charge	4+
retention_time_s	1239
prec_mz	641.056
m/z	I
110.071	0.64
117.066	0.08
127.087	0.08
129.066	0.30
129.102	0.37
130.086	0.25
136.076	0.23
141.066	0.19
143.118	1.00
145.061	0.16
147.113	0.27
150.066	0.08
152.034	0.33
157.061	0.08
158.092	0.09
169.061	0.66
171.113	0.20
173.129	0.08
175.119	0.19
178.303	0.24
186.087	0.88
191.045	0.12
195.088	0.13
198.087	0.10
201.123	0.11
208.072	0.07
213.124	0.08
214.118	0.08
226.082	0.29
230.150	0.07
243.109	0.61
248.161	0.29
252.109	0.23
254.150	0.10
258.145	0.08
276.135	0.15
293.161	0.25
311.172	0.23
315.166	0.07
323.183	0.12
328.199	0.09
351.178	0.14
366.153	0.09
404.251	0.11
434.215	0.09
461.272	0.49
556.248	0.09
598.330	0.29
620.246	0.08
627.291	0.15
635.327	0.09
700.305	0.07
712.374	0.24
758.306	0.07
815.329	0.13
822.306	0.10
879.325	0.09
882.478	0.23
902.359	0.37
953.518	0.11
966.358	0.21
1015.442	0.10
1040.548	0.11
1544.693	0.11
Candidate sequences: {"GQGISGSDM[Oxidation]NRSDLSSAGLNHGGVTK": "very likely"}
PTMs: oxidation on M9
Molecular formula: C101H169N35O41S
Intensity explained: 67%
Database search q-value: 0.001
Source protein: Uncharacterized protein (O3P69_002395, A0AAW0V6V9)
Position in protein: 114-139
Precursor neutral mass: 2560.195 Da
Residues the ladder does not order: G1-Q2, I4-S15, G18-L19, G23-V24
Ions assigned: GI-CO internal = 143.118, b2 = 186.087, b2-NH3 = 169.061, H immonium = 110.071, b3 = 243.109, y5 = 461.272, y1-H2O = 129.102, AG internal = 129.066, y6 = 598.330, y2 = 248.161, b3-NH3 = 226.082, y1 = 147.113, y1-NH3 = 130.086, y7 = 712.374, NH internal = 252.109, y9 = 882.478, GI internal = 171.113, SG internal = 145.061, HGGV internal = 351.178, HG internal = 195.088, y4 = 404.251, y11 = 1040.548, IS internal = 201.123, y10 = 953.518, b16-CH4SO = 1544.693, a2 = 158.092, NHGG internal = 366.153, SG-CO internal = 117.066, GGV internal = 214.118, GIS internal = 258.145, IS-CO internal = 173.129, GISG internal = 315.166, y2-H2O = 230.150

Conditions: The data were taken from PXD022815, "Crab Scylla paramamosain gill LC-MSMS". Source organism: Scylla paramamosain. Proteins were digested with trypsin. Fragmentation by HCD; spectra measured on Orbitrap Fusion Lumos.